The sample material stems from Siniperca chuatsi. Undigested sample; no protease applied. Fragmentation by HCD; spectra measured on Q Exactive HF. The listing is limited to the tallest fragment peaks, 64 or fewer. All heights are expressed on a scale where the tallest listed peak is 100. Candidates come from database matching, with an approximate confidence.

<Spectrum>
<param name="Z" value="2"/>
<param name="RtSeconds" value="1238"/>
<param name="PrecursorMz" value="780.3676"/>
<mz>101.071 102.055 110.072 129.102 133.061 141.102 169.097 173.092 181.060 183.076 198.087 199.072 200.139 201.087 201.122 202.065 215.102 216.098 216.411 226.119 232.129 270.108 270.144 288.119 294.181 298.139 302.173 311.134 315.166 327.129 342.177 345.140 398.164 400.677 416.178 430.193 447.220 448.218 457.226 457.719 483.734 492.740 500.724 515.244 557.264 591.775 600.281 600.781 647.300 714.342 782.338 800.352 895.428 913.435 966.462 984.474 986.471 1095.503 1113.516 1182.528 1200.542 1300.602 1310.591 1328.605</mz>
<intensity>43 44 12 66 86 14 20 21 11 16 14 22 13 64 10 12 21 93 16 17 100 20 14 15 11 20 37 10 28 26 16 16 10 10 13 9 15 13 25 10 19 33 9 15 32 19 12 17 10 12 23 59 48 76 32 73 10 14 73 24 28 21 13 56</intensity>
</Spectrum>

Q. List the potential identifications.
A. EAQERADIAESQVN - high

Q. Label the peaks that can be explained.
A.
imm Q	101.071
a1+	102.055
y1+	133.061
a2+	173.092
b2-H2O+	183.076
internal SQ-H2O	198.087
b2+	201.087
y2-NH3+	215.102
internal SQ	216.098
y2+	232.129
internal AES-H2O	270.108
internal AES	288.119
b3-H2O+	311.134
internal SQV	315.166
internal ESQ-H2O	327.129
y3-H2O+	342.177
internal ESQ	345.140
b7++	400.677
internal AESQ	416.178
y4-NH3+	430.193
y4+	447.220
b8-H2O++	448.218
b8++	457.226
b9-H2O++	483.734
b9++	492.740
b10++	557.264
b11-H2O++	591.775
b11++	600.781
y6+	647.300
b13++	714.342
b7-H2O+	782.338
b7+	800.352
b8-H2O+	895.428
b8+	913.435
b9-H2O+	966.462
b9+	984.474
b10-H2O+	1095.503
b10+	1113.516
b11-H2O+	1182.528
b11+	1200.542
b12-H2O+	1310.591
b12+	1328.605

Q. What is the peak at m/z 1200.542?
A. That peak, m/z 1200.542, is b11+: the first 11 residues (EAQERADIAES), charge 1+.

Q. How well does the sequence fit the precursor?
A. The expected m/z is 780.3684, making the error -1.1 ppm.

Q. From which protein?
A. Fast skeletal muscle myosin heavy chain isoform 2 (G0YU49), residues 1908 to 1921 (shared; other genes: 3).